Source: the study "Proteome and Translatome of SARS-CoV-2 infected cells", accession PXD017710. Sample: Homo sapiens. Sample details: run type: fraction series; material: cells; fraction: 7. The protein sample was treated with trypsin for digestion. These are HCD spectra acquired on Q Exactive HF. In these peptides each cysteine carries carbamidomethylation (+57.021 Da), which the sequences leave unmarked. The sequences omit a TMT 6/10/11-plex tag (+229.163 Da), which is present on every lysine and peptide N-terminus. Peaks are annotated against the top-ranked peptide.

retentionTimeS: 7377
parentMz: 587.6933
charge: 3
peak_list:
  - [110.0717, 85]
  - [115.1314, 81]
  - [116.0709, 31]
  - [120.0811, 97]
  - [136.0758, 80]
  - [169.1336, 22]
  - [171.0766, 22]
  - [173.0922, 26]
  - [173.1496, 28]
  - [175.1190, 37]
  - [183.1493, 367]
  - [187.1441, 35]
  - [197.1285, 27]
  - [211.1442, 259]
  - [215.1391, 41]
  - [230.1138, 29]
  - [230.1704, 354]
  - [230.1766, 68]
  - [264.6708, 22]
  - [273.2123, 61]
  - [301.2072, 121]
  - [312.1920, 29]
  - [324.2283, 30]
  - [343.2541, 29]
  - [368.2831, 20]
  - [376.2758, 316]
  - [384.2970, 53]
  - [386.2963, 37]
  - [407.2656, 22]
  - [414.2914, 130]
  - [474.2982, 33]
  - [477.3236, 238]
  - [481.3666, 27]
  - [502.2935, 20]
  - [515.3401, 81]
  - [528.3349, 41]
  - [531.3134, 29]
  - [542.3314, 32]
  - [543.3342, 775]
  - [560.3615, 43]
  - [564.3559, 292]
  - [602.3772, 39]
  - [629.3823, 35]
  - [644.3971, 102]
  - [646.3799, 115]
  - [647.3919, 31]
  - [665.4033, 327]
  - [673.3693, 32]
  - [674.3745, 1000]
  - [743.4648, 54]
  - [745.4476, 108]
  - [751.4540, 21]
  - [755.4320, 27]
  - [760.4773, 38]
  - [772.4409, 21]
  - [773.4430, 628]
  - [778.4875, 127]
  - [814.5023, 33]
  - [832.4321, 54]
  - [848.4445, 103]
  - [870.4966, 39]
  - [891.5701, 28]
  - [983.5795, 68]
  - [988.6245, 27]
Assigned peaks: b4 674.37, b3 543.33, b5 773.44, internal PL-28 183.15, intact tag 230.17, y4 665.40, y1 376.28, y3 564.36, internal PL 211.14, y2 477.32, b2 414.29, y5 778.49, b1 301.21, a4 646.38, a5 745.45, a3 515.34, b7 983.58, a1 273.21, internal LT 215.14, b6 870.50, y5-18 760.48, a2 386.30, internal LT-28 187.14, y4-18 647.39, internal PLL 324.23, y6 891.57, b5-18 755.43, y7 988.62, internal VP 197.13, internal VP-28 169.13
Rank 1: ALEMVPLLTSTK [confident, 99%]
Molecular formula: C74[13C]8H143N15[15N]2O22S | Share of listed intensity explained: 80% | Protein: Kinetochore-associated protein 1 (KNTC1, P50748) | Protein's organism: Homo sapiens | Measured neutral mass: 1760.058 Da | Order taken from the database: none